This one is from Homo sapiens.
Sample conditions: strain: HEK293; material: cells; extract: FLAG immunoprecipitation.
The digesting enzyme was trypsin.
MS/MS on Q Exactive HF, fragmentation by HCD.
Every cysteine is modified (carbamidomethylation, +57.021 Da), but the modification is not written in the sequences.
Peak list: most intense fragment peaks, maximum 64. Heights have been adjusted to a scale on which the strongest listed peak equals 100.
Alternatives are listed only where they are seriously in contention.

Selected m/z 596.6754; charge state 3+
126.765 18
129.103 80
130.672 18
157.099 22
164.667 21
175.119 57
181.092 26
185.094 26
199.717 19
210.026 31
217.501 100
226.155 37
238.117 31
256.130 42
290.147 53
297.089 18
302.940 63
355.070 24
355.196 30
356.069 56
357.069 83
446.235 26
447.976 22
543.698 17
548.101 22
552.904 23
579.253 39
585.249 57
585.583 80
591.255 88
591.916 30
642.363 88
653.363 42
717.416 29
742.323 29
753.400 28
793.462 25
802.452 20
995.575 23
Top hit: SPAVKPAAAPKQPVGGGQK [probable, 90%]
PTMs: none
Calculated monoisotopic mass: 1787.0054 Da
Bonds covered: 7 of 18
Protein match: Nucleolar and coiled-body phosphoprotein 1 (NOLC1, Q14978)
Taxon: Homo sapiens
Order taken from the database: S1-P2, P6-A9, P10-Q12, P13-V14, G15-K19
Interpreted peaks: 129.103 (y1-H2O) | 157.099 (a2) | 185.094 (b2) | 238.117 (b3-H2O) | 256.130 (b3) | 355.196 (b4) | 446.235 (y5) | 642.363 (y7) | 653.363 (y14^2+) | 717.416 (y15^2+) | 753.400 (y8-NH3) | 793.462 (b9) | 802.452 (y17^2+) | 995.575 (y10)